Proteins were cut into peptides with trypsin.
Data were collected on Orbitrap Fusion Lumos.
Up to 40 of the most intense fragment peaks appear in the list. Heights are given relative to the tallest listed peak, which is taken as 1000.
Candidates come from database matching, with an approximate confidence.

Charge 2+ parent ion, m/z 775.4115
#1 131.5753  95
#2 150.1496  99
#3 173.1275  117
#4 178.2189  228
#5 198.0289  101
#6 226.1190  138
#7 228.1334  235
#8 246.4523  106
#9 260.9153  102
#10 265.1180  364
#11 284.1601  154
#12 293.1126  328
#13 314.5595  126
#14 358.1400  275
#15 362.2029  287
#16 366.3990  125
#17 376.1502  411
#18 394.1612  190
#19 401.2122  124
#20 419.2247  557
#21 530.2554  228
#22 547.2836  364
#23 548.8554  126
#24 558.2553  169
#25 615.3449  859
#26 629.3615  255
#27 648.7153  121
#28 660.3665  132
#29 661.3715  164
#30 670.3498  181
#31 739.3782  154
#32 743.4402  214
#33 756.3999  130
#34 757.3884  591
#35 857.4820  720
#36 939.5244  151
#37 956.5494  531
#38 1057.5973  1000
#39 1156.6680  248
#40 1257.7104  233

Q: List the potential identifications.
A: EYTVTVNKPITER
Match probability: 99%
Alternatives: none

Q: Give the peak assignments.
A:
ion	m/z
a2	265.1180
b2	293.1126
b3-H2O	376.1502
b3	394.1612
y5	615.3449
y11++	629.3615
y6	743.4402
y7	857.4820
y8-NH3	939.5244
y8	956.5494
y9	1057.5973
y10	1156.6680
y11	1257.7104

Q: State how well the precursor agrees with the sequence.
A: By calculation the m/z is 775.4147, which means an error of -4.1 ppm.

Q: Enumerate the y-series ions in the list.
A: y5, y6, y7, y8, y9, y10 and y11.

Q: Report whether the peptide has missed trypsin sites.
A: None were missed.

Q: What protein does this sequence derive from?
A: Pseudouridine synthase (Fjoh_0236, A5FNF2), residues 134 to 146.